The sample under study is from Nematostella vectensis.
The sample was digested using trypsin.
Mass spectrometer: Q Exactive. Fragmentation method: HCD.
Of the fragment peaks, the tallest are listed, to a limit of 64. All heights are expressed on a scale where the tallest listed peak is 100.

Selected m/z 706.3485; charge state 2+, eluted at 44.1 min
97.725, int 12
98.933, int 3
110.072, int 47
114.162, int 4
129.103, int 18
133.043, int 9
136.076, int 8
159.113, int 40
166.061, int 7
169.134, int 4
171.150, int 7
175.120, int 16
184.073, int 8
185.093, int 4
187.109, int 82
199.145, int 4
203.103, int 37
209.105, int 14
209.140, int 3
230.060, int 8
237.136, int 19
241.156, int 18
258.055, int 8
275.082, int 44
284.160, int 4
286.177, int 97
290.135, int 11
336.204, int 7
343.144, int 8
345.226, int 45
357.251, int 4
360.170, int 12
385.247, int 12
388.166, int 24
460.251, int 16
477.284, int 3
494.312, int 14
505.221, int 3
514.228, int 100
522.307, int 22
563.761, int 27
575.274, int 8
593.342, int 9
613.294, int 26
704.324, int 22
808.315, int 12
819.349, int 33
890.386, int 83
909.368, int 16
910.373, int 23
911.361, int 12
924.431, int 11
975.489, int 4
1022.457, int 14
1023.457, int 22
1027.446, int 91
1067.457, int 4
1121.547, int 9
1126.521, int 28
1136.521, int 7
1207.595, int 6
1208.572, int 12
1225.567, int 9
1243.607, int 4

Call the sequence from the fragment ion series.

A neutral mass of 1410.682 Da follows from the precursor at m/z 706.3485 with charge 2+.

y ions, from the C-terminus, starting at water plus a proton (19.018):
y1 175.120: +156.102 = R
y3 345.226: +170.106 = a gap that could be A + V, or G + L/I
y4 460.251: +115.025 = D
y5 575.274: +115.023 = D
y6 704.324: +129.050 = E
y7 819.349: +115.025 = D
y8 890.386: +71.037 = A
y9 1027.446: +137.060 = H
y10 1126.521: +99.075 = V
Step from the final y ion to the whole peptide (MH+): 285.17 = residues left unassigned

Take a proton (1.007) as the start and read the b series from the N-terminus:
b2 187.109: +186.102 = a gap that could be S + V
b3 286.177: +99.068 = V
b4 385.247: +99.070 = V
b5 522.307: +137.060 = H
b6 593.342: +71.035 = A
b(n) 1067.457: +474.115 = residues left unassigned
Gap from the last b ion to MH+ - H2O: 326.22 = residues left unassigned

So far the sequence reads (186.102 Da)VVHADEDD(170.106 Da)R, with masses in place of the unread parts.

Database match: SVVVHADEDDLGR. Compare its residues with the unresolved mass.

- SV: calculated 186.100, observed 186.102
- LG: calculated 170.106, observed 170.106
Peptide mass: 1410.674 Da (calculated).

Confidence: 99%
Ion assignments:
514.228,y9(2+)
286.177,b3
1027.446,y9
890.386,y8
187.109,b2
110.072,imm H
345.226,y3
159.113,a2
819.349,y7
1126.521,y10
563.761,y10(2+)
613.294,y11(2+)
522.307,b5
704.324,y6
237.136,int. VH
460.251,y4
175.120,y1
494.312,a5
209.105,int. HA
385.247,b4
1208.572,y11-17
1225.567,y11
593.342,b6
575.274,y5
336.204,int. VVH
171.150,int. VV-28
199.145,int. VV
1067.457,b10
357.251,a4
505.221,y9-18(2+)
209.140,int. VH-28